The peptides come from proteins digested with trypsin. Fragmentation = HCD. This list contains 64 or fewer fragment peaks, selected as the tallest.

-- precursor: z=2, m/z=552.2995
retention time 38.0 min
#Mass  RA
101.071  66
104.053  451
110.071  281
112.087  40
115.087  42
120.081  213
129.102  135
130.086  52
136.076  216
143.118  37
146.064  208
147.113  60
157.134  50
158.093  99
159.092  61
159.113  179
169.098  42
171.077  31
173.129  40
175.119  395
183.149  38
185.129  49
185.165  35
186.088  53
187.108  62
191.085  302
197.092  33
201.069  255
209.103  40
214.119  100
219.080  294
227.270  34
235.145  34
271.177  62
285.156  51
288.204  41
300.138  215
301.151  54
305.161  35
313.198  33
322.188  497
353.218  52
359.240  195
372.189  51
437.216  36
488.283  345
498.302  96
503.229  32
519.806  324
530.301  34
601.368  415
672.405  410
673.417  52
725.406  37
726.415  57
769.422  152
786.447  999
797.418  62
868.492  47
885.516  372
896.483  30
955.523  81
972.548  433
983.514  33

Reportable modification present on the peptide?
Modifications to report: none.

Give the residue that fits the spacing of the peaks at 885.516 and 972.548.
The spacing of 87.032 matches serine (S), whose residue mass is 87.032.

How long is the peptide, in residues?
Peptide length = 10 residues.

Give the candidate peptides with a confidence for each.
MSVNALEAIR, almost certain, 99%

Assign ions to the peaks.
786.447 y7; 104.053 immonium M; 972.548 y9; 601.368 y5; 672.405 y6; 175.119 y1; 885.516 y8; 488.283 y4; 191.085 a2; 219.080 b2; 201.069 b2-H2O; 300.138 b3-H2O; 359.240 y3; 159.113 internal SV-CO; 769.422 y7-NH3; 214.119 internal VN; 158.093 y1-NH3; 955.523 y9-NH3; 271.177 y2-NH3; 187.108 internal SV; 301.151 internal SVN; 186.088 internal NA; 285.156 internal VNA; 372.189 internal SVNA; 157.134 internal AL-CO; 185.129 internal AL; 868.492 y8-NH3; 169.098 internal SV-H2O; 288.204 y2; 112.087 immonium R-NH3; 503.229 b5

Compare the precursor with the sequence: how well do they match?
Error in ppm: +3.6 (calculated m/z 552.2975).